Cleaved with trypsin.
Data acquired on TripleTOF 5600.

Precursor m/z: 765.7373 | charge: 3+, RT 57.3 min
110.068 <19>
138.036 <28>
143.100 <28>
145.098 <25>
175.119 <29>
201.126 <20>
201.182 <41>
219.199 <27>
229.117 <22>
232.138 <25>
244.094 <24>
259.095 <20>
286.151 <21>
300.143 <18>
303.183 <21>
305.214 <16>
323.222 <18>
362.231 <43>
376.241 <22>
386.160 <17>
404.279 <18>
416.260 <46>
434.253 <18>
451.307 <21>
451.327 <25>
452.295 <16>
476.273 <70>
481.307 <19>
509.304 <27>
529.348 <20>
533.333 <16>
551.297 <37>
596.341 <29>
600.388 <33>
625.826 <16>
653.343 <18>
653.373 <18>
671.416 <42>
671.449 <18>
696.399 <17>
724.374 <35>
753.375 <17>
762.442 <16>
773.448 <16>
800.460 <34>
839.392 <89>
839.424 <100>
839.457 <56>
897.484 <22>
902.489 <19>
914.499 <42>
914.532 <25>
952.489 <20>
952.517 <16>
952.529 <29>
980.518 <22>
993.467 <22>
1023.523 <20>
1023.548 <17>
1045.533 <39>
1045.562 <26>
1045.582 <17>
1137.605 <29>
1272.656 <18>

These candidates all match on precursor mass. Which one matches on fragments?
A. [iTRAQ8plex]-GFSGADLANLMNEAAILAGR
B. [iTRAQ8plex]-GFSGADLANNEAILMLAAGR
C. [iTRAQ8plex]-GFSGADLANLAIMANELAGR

The answer is A, [iTRAQ8plex]-GFSGADLANLMNEAAILAGR.

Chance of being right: 0.99
Marked peaks:
175.119: y1
232.138: y2
244.094: GAD internal
286.151: y3-NH3
303.183: y3
305.214: cleaved tag
362.231: b1
416.260: y4
481.307: a2
509.304: b2
529.348: y5
596.341: b3
600.388: y6
653.343: b4
671.416: y7
800.460: y8
839.424: b6
897.484: y9-NH3
914.499: y9
952.517: b7
1023.548: b8
1045.533: y10
1137.605: b9
1272.656: y12